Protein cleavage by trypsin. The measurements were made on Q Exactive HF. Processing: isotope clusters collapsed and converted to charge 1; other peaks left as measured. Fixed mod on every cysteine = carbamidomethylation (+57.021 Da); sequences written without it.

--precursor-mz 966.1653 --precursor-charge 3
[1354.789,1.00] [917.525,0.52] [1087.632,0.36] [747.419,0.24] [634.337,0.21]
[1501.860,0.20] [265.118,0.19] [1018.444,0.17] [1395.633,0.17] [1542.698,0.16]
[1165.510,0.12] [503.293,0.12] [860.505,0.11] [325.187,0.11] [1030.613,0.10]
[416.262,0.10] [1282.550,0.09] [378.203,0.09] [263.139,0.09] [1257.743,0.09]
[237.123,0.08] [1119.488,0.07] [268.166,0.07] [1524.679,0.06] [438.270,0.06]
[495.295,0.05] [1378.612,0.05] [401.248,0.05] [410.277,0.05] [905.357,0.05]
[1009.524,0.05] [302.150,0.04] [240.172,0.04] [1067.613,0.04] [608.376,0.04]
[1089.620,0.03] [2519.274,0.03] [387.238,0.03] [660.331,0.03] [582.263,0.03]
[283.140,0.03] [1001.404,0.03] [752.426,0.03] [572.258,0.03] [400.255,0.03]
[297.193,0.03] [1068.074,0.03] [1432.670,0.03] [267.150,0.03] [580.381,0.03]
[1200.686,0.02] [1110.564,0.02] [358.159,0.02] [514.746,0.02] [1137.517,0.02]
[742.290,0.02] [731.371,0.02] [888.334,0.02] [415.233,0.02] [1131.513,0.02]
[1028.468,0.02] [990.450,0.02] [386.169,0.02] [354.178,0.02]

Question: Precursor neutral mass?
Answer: In daltons, 2895.474, from (m/z − 1.00728) × 3.

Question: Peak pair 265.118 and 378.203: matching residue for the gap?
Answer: Gap 113.085: leucine or isoleucine (L/I), residue mass 113.084.

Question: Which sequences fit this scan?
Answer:
1. TYLPGQANNCYIFPGLGLGLIMSGAIR - 0.99

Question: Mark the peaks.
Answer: {"y4": 416.262, "y5": 503.293, "y6": 634.337, "y7": 747.419, "y8": 860.505, "y9": 917.525, "y10": 1030.613, "y11": 1087.632, "y13": 1257.743, "y14": 1354.789, "y15": 1501.860, "y24": 2519.274, "b2": 265.118, "b3": 378.203, "b6": 660.331, "b7": 731.371, "b10": 1119.488, "b11": 1282.550, "b12": 1395.633, "b13": 1542.698, "y21-17^2": 1110.564, "b12-17": 1378.612, "b13-18": 1524.679, "a2": 237.123, "internal LPG": 268.166, "internal PGQ": 283.140, "internal FPG": 302.150, "internal PGLG": 325.187, "internal PGQA": 354.178, "internal IFPG": 415.233, "internal PGLGL": 438.270, "internal PGLGLG": 495.295, "internal PGQANN": 582.263}

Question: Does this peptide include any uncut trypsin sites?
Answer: None present.